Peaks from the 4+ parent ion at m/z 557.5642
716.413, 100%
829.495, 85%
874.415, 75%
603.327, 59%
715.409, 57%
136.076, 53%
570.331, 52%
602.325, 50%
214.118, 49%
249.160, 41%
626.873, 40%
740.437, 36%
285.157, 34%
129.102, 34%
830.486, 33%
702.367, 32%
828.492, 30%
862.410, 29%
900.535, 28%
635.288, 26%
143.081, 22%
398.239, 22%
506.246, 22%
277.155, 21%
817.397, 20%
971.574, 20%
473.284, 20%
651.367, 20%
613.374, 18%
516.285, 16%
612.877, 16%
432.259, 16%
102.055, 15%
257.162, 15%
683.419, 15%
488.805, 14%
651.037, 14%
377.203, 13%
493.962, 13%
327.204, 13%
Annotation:
377.20: y3
506.25: y4
635.29: y5
862.41: y7
651.04: y17³⁺
277.16: b2
570.33: b10²⁺
626.87: b11²⁺
683.42: b12²⁺
740.44: b13²⁺
493.96: b13³⁺
651.37: b17³⁺
129.10: y1-H2O
249.16: a2
257.16: internal KAG
102.06: imm E
136.08: imm Y
Putative IDs:
  YLLKDKAGIHIINLEETEK 0.99
Modified residues: none; Precursor mass error: +0.8 ppm; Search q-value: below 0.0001; Organism: Akkermansia muciniphila; Precursor neutral mass: 2226.228 Da
Looks chimeric with: AAAALIEANIR, charge 2, m/z 556.82; its peaks: b2 143.08, b3 214.12, b4 285.16, b5 398.24, y4 473.28, y5 602.33, y6 715.41, y7 828.49

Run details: This sample is of Akkermansia muciniphila ATCC BAA-835 origin. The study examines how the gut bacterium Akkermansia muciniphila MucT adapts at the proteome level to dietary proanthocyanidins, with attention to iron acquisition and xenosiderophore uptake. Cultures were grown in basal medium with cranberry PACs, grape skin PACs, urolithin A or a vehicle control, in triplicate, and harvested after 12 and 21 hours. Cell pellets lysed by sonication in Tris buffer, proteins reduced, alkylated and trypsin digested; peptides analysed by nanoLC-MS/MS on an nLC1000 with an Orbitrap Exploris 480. Sample details: strain: MucT (ATCC BAA-835); material: cells; medium: basal medium; treatment: vehicle control; time: 21 h. Protease used: trypsin. Spectra were acquired by HCD fragmentation; the instrument was Orbitrap Exploris 480.